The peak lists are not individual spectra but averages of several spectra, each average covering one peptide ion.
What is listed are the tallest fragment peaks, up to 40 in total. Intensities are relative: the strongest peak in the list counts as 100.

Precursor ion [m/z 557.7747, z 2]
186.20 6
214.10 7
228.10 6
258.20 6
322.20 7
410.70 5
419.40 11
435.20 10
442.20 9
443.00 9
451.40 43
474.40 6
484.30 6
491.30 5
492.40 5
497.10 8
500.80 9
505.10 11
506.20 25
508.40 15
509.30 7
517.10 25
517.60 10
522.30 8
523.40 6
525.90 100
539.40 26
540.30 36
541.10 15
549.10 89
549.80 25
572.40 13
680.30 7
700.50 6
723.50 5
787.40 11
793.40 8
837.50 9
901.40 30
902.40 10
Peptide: NVNSQHLM(ox)R (very strong, 99%)
Modifications: oxidation on M8
Monoisotopic mass: 1113.5349 Da
Explained intensity: 40%
Cleavages seen: 7 of 8
Order not shown by the fragments: M8-R9
Fragment ions: y2 at 322.20, y3 at 435.20, y4 at 572.40, y5 at 700.50, y6 at 787.40, y7 at 901.40, y7^2 at 451.40, y8^2 at 500.80, b2 at 214.10, b6 at 680.30, b7 at 793.40, y7-H2O^2 at 442.20, a2 at 186.20, precursor-H2O^2 at 549.10, y7 13C at 902.40

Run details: In terms of species, the sample is from Schizosaccharomyces pombe. Precursor fragmentation: CID. Fragments were measured at unit resolution, so match them within 0.5 m/z.